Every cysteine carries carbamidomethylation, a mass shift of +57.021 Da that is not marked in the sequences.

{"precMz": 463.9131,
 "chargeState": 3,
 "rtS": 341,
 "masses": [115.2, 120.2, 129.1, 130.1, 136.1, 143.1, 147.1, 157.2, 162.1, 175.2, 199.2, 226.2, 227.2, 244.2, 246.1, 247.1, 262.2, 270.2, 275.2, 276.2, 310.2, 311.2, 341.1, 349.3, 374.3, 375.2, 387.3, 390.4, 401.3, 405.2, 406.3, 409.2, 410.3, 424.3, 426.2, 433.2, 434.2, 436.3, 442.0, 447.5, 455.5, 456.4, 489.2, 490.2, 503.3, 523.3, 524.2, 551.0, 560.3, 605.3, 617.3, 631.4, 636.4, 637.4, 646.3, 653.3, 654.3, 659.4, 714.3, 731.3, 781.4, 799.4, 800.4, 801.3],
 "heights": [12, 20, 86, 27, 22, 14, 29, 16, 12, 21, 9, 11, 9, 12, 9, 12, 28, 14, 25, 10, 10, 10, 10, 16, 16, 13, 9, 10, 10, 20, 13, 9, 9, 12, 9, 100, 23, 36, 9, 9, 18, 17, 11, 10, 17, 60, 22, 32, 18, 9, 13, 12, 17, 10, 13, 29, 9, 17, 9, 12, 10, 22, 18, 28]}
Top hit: RLYPENNEARK, confident
Calculated mass: 1388.7161 Da; Explained intensity: 32%; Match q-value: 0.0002; Order not shown by the fragments: R1-L2, P4-E5, A9-R10
Labelled peaks:
- a1, 129.1
- imm Y, 136.1
- y1, 147.1
- b2, 270.2
- y3, 374.3
- b6 2+, 387.3
- a3, 405.2
- b3, 433.2
- b3 isotope, 434.2
- y4, 503.3
- y5 or y10 2+, 617.3
- b5, 659.4
- y6, 731.3

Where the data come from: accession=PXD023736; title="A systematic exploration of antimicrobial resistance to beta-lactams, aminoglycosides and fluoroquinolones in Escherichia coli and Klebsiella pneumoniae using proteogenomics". Material from Escherichia coli was analysed. Clinical Escherichia coli and Klebsiella pneumoniae isolates were profiled by whole genome sequencing, broth microdilution susceptibility testing and shotgun proteomics to see which antimicrobial resistance proteins can be detected by LC-MS/MS and explain resistance to beta-lactams, aminoglycosides and fluoroquinolones. Protein abundances, including porins, were compared between resistant and susceptible isolates. Peptides were generated by digestion with trypsin. Instrument = Orbitrap Fusion Lumos; fragmentation = HCD. Low-resolution MS/MS; allow 0.5 m/z on fragment masses.